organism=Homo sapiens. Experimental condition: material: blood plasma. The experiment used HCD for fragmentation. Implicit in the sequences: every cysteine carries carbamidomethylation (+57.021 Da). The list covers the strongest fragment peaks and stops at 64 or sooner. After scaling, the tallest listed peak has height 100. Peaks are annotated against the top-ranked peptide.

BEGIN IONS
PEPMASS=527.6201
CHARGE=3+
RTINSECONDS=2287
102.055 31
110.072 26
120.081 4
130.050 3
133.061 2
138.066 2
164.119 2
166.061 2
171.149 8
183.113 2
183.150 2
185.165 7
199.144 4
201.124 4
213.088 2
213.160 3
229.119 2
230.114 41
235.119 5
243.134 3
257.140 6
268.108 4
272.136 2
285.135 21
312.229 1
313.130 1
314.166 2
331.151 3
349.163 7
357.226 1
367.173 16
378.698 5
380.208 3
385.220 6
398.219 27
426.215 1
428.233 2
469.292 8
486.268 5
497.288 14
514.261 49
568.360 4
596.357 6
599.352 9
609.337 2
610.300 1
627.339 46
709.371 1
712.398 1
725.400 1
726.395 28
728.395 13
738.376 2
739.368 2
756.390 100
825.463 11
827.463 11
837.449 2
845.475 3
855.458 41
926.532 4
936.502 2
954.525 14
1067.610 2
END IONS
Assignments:
| m/z | ion |
|---|---|
| 102.055 | immonium E |
| 110.072 | immonium H |
| 120.081 | immonium F |
| 133.061 | y1 |
| 171.149 | VV-CO internal |
| 185.165 | VL-CO internal |
| 199.144 | VV internal |
| 201.124 | DL-CO internal |
| 213.088 | y2-NH3 |
| 213.160 | VL internal |
| 229.119 | DL internal |
| 230.114 | y2 |
| 235.119 | HP internal |
| 243.134 | LE internal |
| 257.140 | FH-CO internal |
| 272.136 | b2 |
| 285.135 | FH internal |
| 312.229 | VVL internal |
| 314.166 | y5++ |
| 349.163 | y3-H2O |
| 357.226 | a3 |
| 367.173 | y3 |
| 378.698 | b6++ |
| 385.220 | b3 |
| 398.219 | LFH internal |
| 428.233 | b7++ |
| 486.268 | a4 |
| 497.288 | VLFH internal |
| 514.261 | b4 |
| 609.337 | b5-H2O |
| 610.300 | y5-NH3 |
| 709.371 | y6-NH3 |
| 726.395 | y6 |
| 728.395 | a6 |
| 738.376 | b6-H2O |
| 739.368 | b6-NH3 |
| 756.390 | b6 |
| 825.463 | y7 |
| 827.463 | a7 |
| 837.449 | b7-H2O |
| 855.458 | b7 |
| 926.532 | a8 |
| 954.525 | b8 |
| 1067.610 | b9 |
Peptide: RDLEIEVVLFHPN
Reliability: secure
Modifications: none; Formula: C72H113N19O21; Calculated monoisotopic mass: 1579.8358 Da; Explained intensity: 84%; Source protein: Complement factor B (CFB, P00751); Protein's organism: Homo sapiens